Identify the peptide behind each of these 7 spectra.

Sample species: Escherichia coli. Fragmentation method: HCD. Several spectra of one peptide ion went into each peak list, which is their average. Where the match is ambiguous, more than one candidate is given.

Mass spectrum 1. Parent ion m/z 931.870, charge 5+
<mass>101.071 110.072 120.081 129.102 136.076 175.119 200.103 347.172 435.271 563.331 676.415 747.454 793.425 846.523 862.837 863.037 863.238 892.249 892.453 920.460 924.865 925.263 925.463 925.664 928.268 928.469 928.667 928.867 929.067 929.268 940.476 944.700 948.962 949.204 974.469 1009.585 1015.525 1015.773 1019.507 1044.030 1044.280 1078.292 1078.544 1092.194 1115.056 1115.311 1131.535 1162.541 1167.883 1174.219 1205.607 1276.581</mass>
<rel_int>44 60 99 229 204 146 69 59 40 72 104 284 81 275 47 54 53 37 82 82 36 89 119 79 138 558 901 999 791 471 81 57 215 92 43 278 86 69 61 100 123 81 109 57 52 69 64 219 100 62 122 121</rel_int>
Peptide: QAFHDASFMLRPAHQQQVADILRDPEASENDKYVALQFLR (confidence 90%)
Chemical formula: C206H316N60O62S
Calculated mass: 4654.3139 Da
Bond coverage: 10 of 39
Protein: Fumarate hydratase class I, aerobic (fumA, P0AC33)
Organism: Escherichia coli
Annotation: y1 +R (175.119), y3 +FL (435.271), y4 +Q (563.331), y5 +L (676.415), y6 +A (747.454), y7 +V (846.523), y8 +Y (1009.585), y16²⁺ (940.476), b2 +QA (200.103), b3 +F (347.172), a1 (101.071), parent-H2O⁵⁺ (928.268), parent-NH3⁵⁺ (928.469), imm. H (110.072), imm. F (120.081), imm. Y (136.076), parent-NH3⁵⁺+i (928.667), parent-NH3⁵⁺+2i (928.867), parent-NH3⁵⁺+3i (929.067)

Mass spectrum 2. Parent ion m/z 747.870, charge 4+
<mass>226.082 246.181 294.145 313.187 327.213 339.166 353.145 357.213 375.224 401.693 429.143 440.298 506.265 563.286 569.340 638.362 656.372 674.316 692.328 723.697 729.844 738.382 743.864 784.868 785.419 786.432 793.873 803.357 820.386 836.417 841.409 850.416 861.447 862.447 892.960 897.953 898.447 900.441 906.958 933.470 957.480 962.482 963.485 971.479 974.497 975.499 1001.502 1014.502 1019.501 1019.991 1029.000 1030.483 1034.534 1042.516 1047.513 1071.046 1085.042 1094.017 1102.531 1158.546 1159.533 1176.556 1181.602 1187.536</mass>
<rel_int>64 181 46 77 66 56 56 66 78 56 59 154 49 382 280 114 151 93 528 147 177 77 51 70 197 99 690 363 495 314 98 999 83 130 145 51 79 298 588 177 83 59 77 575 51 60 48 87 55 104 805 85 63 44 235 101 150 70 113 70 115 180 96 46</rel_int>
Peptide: RAVIESEN[+0.9840]SAERDQLLENLQEGMEVK (confidence 99%)
Chemical formula: C123H206N36O48S
Calculated mass: 2987.4506 Da
Bond coverage: 19 of 25
Protein: Small ribosomal subunit protein bS1 (rpsA, P0AG67)
Organism: Escherichia coli
Annotation: y2 +VK (246.181), y3 +E (375.224), y4 +M (506.265), y5 +G (563.286), y6 +E (692.328), y7 +Q (820.386), y8 +L (933.470), y9 +N (1047.513), y10 +E (1176.556), y17²⁺ (1001.502), y19²⁺ +N[+0.9840]S (1102.531), b3 +RAV (327.213), b4 +I (440.298), b5 +E (569.340), b6 +S (656.372), b7 +E (785.419), b8 +N[+0.9840] (900.441), b13²⁺ (729.844), b14²⁺ +Q (793.873), b15²⁺ +L (850.416), b16²⁺ +L (906.958), b17²⁺ +E (971.479), b19²⁺ +NL (1085.042), b19³⁺ (723.697), y3-H2O (357.213), y6-H2O (674.316), y7-NH3 (803.357), y7-H2O²⁺ (401.693), y9-NH3 (1030.483), y10-H2O (1158.546), y10-NH3 (1159.533), y19-NH3²⁺ (1094.017), b6-H2O (638.362), b14-H2O²⁺ (784.868), b15-H2O²⁺ (841.409), b16-H2O²⁺ (897.953), b16-NH3²⁺ (898.447), b17-H2O²⁺ (962.482), b18-H2O²⁺ (1019.501), b18-NH3²⁺ (1019.991), b7+i (786.432)

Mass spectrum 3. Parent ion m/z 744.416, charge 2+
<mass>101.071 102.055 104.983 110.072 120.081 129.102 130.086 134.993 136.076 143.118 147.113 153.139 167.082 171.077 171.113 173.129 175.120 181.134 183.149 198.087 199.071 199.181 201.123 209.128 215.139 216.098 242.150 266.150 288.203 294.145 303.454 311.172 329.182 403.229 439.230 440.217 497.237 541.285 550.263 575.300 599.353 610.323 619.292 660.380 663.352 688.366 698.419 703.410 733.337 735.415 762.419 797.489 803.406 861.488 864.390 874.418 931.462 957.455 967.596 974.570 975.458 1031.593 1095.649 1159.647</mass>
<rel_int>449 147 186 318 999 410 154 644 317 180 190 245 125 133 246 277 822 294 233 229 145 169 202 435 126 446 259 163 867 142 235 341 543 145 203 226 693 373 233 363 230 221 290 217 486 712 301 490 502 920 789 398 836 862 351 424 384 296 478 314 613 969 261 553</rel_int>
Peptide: QSLQGLVVLM[+15.9949]DIR (confidence 99%)
Chemical formula: C64H114N18O20S
Calculated mass: 1486.8177 Da
Bond coverage: 11 of 12
Protein: Probable GTP-binding protein EngB (engB, P0A6P7)
Organism: Escherichia coli
Annotation: y1 +R (175.120), y2 +I (288.203), y3 +D (403.229), y4 +M[+15.9949] (550.263), y5 +L (663.352), y6 +V (762.419), y7 +V (861.488), y8 +L (974.570), y9 +G (1031.593), y10 +Q (1159.647), b2 +QS (216.098), b3 +L (329.182), y5-CH4SO (599.353), y6-CH4SO (698.419), y7-CH4SO (797.489), y9-CH4SO (967.596), y10-CH4SO (1095.649), b2-H2O (198.087), b2-NH3 (199.071), b3-H2O (311.172), b4-H2O (439.230), b4-NH3 (440.217), b5-NH3 (497.237), b6-NH3 (610.323), a1 (101.071), parent-H2O²⁺ (735.415), GL-CO internal (143.118), GL internal (171.113), SL-CO internal (173.129), SL internal (201.123), LQ internal (242.150)

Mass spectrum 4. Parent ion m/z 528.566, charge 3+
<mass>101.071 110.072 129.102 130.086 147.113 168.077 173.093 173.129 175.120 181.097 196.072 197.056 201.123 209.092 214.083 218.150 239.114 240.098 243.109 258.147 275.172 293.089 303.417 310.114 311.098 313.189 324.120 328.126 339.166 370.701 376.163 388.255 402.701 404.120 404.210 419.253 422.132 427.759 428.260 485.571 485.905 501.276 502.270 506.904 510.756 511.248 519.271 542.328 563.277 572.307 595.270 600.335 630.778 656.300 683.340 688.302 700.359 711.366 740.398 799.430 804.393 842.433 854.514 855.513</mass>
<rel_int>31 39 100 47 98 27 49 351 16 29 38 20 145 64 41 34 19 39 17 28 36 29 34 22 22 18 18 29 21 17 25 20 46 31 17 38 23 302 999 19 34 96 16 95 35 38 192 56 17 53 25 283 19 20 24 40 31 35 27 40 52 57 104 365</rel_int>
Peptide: Q[-17.0265]PDAM[+15.9949]THPDGM[+15.9949]QIK (confidence 90%)
Chemical formula: C65H102N18O24S2
Calculated mass: 1582.6756 Da
Bond coverage: 6 of 13
Protein: DNA-binding transcriptional dual regulator CRP (crp, P0ACJ8)
Organism: Escherichia coli
Annotation: y1 +K (147.113), y3 +QI (388.255), y7 (804.393), y7²⁺ (402.701), y10²⁺ +M[+15.9949]TH (595.270), y12²⁺ +DA (688.302), b2 +Q[-17.0265]P (209.092), b3 +D (324.120), y1-H2O (129.102), y1-NH3 (130.086), y7-CH4SO (740.398), y7-CH4SO²⁺ (370.701), y10-CH4SO²⁺ (563.277), y12-CH4SO²⁺ (656.300), a2 (181.097), imm. Q (101.071), imm. H (110.072)

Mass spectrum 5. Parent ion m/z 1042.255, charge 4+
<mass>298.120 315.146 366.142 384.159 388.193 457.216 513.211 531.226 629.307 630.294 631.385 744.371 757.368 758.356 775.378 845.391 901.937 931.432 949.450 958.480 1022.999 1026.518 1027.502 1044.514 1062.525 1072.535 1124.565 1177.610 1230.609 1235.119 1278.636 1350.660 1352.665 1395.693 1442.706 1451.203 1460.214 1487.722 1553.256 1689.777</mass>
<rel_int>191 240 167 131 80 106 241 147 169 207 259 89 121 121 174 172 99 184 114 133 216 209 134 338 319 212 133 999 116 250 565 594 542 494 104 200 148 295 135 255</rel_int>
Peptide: QGGGTFVQSSLWQSFSDPLVELLSDHPESQYDLLETR (confidence 90%)
Chemical formula: C185H277N47O63
Calculated mass: 4164.9916 Da
Bond coverage: 16 of 36
Protein: Pyruvate dehydrogenase complex repressor (pdhR, P0ACL9)
Organism: Escherichia coli
Annotation: y5 (631.385), y9 (1124.565), y11 +PE (1350.660), y12 +H (1487.722), y12²⁺ (744.371), y14 +SD (1689.777), y14²⁺ (845.391), y15²⁺ +L (901.937), y16²⁺ +L (958.480), y17²⁺ +E (1022.999), y18²⁺ +V (1072.535), y20²⁺ +PL (1177.610), y21²⁺ +D (1235.119), y22²⁺ +S (1278.636), y24²⁺ +SF (1395.693), b8 (775.378), b10 +SS (949.450), b11 +L (1062.525), y25-NH3²⁺ (1451.203), b5-NH3 (384.159), b6-NH3 (531.226), b7-H2O (629.307), b7-NH3 (630.294), b8-H2O (757.368), b8-NH3 (758.356), b10-H2O (931.432), b11-H2O (1044.514), b12-H2O (1230.609), WQ internal (315.146)

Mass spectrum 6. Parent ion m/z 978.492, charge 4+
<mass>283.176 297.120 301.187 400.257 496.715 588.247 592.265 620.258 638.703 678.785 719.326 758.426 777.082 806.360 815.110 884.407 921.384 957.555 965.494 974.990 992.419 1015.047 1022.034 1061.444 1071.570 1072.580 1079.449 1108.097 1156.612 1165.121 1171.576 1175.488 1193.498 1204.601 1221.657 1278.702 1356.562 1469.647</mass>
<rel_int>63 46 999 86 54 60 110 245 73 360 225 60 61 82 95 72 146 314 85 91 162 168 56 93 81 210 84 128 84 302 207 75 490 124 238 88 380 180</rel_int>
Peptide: Q[-17.0265]GQWHVSDASNYLLNADDPAHIALRPSATSLAQVPGK (confidence 90%)
Chemical formula: C172H264N50O55
Calculated mass: 3909.9398 Da
Bond coverage: 16 of 36
Protein: D-alanine--D-alanine ligase A (ddlA, P0A6J8)
Organism: Escherichia coli
Annotation: y3 +PGK (301.187), y4 +V (400.257), y19²⁺ (957.555), y19³⁺ (638.703), y21²⁺ +DD (1072.580), y22²⁺ +A (1108.097), y23²⁺ +N (1165.121), y23³⁺ (777.082), y24²⁺ +L (1221.657), b3 +Q[-17.0265]GQ (297.120), b5 +WH (620.258), b6 +V (719.326), b7 +S (806.360), b8 +D (921.384), b9 +A (992.419), b9²⁺ (496.715), b10 +S (1079.449), b11 +N (1193.498), b12 +Y (1356.562), b12²⁺ (678.785), b13 +L (1469.647), b16²⁺ +LNA (884.407), y3-H2O (283.176), y23-NH3²⁺ (1156.612), b10-H2O (1061.444), b11-H2O (1175.488), b11-H2O²⁺ (588.247), a5 (592.265)

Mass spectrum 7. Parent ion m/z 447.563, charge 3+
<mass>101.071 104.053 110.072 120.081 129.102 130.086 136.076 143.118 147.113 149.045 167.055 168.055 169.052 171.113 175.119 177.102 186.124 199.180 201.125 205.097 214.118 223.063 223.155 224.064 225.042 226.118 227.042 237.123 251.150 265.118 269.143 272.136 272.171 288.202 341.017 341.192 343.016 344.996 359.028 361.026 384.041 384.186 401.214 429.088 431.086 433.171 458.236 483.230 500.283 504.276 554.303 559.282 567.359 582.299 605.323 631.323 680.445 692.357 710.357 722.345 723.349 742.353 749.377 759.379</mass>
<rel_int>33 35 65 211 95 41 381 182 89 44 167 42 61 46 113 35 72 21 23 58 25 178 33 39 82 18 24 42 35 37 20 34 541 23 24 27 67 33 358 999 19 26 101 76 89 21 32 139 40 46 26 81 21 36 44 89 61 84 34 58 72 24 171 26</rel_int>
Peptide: RDPNVQMVPER (confidence 90%)
Chemical formula: C55H93N19O18S
Calculated mass: 1339.6667 Da
Bond coverage: 7 of 10
Protein: Nitrite reductase (NADH) large subunit (nirB, P08201)
Organism: Escherichia coli
Annotation: y1 +R (175.119), y3 +PE (401.214), y4 +V (500.283), y5 +M (631.323), y6 +Q (759.379), b2 +RD (272.136), b4 +PN (483.230), b5 +V (582.299), b6 +Q (710.357), y3-NH3 (384.186), y6-NH3 (742.353), a3 (341.192), a5 (554.303), imm. Q (101.071), imm. M (104.053)